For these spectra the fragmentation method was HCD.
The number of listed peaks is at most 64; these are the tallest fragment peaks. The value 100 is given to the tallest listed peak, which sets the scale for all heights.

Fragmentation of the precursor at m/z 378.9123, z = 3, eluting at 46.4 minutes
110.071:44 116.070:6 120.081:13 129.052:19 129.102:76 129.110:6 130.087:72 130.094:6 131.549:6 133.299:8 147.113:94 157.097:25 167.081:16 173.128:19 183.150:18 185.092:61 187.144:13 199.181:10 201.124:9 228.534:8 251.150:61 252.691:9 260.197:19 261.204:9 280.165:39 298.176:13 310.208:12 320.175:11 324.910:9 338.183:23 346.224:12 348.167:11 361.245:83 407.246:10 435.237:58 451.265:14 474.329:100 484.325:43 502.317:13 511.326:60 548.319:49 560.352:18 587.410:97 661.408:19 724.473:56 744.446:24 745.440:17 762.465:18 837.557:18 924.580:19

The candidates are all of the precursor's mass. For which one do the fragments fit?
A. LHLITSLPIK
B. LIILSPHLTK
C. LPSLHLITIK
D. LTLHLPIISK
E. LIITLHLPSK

The answer is C, LPSLHLITIK. Series b and y, matched ions: 4 for A, 4 for B, 12 for C, 2 for D and 3 for E.

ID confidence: confident
Annotated peaks: [(110.071, "imm H"), (129.102, "y1-H2O+"), (130.087, "y1-NH3+"), (147.113, "y1+"), (157.097, "int. PS-CO"), (167.081, "int. PS-H2O"), (173.128, "int. SL-CO"), (183.150, "a2+"), (185.092, "int. PS"), (201.124, "int. SL"), (251.150, "int. LH"), (260.197, "y2+"), (280.165, "b3-H2O+"), (298.176, "b3+"), (338.183, "int. SLH"), (361.245, "y3+"), (435.237, "int. PSLH"), (451.265, "int. SLHL"), (474.329, "y4+"), (502.317, "y9-H2O++"), (511.326, "y9++"), (548.319, "b5+"), (587.410, "y5+"), (661.408, "b6+"), (724.473, "y6+"), (837.557, "y7+"), (924.580, "y8+")]